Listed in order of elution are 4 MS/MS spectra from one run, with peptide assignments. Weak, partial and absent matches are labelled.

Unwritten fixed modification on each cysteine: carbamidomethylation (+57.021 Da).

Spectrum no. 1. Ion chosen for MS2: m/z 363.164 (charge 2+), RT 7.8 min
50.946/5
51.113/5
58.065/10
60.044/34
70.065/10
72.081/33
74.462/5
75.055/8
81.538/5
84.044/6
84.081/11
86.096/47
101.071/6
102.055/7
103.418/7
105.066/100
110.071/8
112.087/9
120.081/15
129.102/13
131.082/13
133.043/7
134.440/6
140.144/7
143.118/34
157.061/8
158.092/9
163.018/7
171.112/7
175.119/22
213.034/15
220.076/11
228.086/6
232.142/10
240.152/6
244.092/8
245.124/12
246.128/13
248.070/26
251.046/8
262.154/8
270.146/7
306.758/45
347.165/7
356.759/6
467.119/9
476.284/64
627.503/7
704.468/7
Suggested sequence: no reliable match

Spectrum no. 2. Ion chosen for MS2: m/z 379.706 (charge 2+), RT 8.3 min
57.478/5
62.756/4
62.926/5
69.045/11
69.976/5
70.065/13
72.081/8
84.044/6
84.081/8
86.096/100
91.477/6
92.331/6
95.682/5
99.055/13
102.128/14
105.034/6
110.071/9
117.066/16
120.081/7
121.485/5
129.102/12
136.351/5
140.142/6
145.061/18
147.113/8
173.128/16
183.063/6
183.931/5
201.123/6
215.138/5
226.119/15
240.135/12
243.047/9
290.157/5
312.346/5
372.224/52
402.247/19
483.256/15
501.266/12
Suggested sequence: GSLEPQK - 0.55; alternatively another sequence or form - 0.45
Fragment matches: y1 +K = 147.113; y3 +PQ = 372.224; y4 +E = 501.266; b2 +GS = 145.061; y1-18 = 129.102; y4-18 = 483.256; b3-18 = 240.135; a2 = 117.066; internal SL-28 = 173.128; internal SL = 201.123; internal PQ = 226.119; Imm-P = 70.065; Imm-E-18 = 84.044; Imm-K-17 = 84.081; Imm-L/I = 86.096

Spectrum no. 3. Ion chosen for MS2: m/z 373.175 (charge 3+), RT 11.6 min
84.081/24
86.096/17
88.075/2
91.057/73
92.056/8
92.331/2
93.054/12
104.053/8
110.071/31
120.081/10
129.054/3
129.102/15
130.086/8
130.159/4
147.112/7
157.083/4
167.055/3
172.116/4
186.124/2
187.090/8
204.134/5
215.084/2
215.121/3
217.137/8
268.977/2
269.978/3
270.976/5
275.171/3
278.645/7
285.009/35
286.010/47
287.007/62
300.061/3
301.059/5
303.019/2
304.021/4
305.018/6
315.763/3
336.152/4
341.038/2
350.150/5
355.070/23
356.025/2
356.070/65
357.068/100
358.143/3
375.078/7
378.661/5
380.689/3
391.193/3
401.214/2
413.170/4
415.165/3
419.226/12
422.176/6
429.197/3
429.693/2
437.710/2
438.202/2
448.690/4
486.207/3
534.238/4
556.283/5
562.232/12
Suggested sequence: none found

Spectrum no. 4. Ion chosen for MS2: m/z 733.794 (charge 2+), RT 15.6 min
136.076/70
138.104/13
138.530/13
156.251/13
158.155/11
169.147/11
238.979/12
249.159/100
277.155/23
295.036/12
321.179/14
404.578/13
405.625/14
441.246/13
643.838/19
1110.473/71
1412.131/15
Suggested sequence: M[+15.9949]EEGGSSHDAESSK - 0.40; alternatively another sequence or form - 0.60
Fragment matches: y3 +SSK = 321.179

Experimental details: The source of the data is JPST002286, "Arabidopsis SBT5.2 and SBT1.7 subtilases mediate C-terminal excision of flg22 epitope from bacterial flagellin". Protein cleavage by trypsin. Mass spectrometer: Q Exactive. Fragmentation method: HCD.